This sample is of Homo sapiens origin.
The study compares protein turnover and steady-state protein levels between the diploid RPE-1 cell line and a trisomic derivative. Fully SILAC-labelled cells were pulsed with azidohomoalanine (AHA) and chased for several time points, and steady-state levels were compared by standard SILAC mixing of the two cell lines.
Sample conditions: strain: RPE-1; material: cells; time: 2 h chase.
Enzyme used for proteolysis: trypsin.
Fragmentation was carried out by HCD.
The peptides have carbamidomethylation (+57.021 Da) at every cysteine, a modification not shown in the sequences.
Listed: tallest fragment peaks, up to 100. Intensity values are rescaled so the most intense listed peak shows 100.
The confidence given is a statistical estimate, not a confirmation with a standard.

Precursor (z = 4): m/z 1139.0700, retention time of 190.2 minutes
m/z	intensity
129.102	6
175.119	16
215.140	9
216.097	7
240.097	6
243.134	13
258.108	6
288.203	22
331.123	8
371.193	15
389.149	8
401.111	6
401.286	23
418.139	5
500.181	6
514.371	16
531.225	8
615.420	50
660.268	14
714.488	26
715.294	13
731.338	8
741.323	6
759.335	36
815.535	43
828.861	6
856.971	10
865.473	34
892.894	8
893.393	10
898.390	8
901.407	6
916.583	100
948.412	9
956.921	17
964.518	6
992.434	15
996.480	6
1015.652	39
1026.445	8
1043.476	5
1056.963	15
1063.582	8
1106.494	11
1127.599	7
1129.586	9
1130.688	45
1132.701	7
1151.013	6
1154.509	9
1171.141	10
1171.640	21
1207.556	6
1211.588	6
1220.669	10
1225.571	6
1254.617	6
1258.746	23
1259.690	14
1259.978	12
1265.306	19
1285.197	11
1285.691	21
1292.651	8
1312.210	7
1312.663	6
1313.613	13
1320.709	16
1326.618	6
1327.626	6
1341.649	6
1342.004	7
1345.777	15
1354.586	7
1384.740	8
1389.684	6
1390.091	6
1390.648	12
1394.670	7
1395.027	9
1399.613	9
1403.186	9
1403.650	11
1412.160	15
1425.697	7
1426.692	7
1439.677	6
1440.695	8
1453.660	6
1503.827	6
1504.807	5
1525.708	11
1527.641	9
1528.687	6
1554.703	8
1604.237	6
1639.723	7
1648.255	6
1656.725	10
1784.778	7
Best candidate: LEQCEVPEREEQEQQAEVSKPTPTPEGTSQDVTTVTLLLR via the M+1 peak (0.90)
PTMs: only the fixed ones
Theoretical neutral mass: 4551.2286 Da
Protein: Smoothelin (SMTN, P53814)
Location: 153-192
Species: Homo sapiens
Assigned peaks: 175.12 -> y1, 215.14 -> a2, 216.10 -> SQ internal, 240.10 -> EQ-H2O internal, 243.13 -> b2, 258.11 -> EQ internal, 288.20 -> y2, 331.12 -> SQD internal, 371.19 -> b3, 389.15 -> CEV internal, 401.29 -> y3, 418.14 -> EQC internal, 514.37 -> y4, 531.23 -> b4, 615.42 -> y5, 660.27 -> b5, 714.49 -> y6, 731.34 -> a6, 741.32 -> b6-H2O, 759.34 -> b6, 815.54 -> y7, 828.86 -> b13++, 865.47 -> y16++, 892.89 -> b14++, 893.39 -> b14++ isotope, 916.58 -> y8, 948.41 -> b15-NH3++, 956.92 -> b15++, 964.52 -> y18++, 992.43 -> b16++, 1015.65 -> y9, 1056.96 -> b17++, 1063.58 -> y20++, 1106.49 -> b18++, 1130.69 -> y10, 1171.14 -> y22++, 1171.64 -> y22++ isotope, 1220.67 -> y23++, 1258.75 -> y11, 1265.31 -> y34+++, 1285.20 -> y24++, 1285.69 -> y24++ isotope, 1312.21 -> y25-NH3++, 1320.71 -> y25++, 1345.78 -> y12, 1384.74 -> y26++, 1399.61 -> b11, 1403.65 -> b24-NH3++, 1412.16 -> b24++, 1503.83 -> y14, 1604.24 -> b28++, 1656.73 -> b13, 1784.78 -> b14